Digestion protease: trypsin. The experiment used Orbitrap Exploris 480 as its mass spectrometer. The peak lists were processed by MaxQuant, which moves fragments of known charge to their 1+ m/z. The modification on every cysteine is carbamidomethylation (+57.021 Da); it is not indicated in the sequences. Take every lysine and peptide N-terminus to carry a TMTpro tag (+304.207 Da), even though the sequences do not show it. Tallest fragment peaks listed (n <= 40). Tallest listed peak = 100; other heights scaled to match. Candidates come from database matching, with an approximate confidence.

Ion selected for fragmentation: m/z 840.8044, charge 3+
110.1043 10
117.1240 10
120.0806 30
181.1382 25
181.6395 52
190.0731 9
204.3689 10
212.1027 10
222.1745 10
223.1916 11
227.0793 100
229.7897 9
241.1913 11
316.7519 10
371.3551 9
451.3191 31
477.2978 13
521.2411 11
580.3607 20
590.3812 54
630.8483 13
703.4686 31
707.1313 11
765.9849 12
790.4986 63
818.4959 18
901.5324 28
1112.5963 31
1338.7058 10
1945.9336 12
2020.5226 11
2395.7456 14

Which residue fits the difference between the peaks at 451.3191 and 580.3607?
Between the peaks lies a gap of 129.0416, matching glutamate (E), for which the residue mass is 129.0426.

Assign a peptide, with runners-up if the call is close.
ATILDM[Oxidation]FQTFIEPLEK (99%)

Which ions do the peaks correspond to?
120.08 F immonium; 451.32 y1+; 477.30 b2+; 580.36 y2+; 590.38 b3+; 703.47 b4+; 790.50 y4+; 818.50 b5+; 901.53 y5-H2O+; 1112.60 b7+

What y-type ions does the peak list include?
y1, y2 and y4.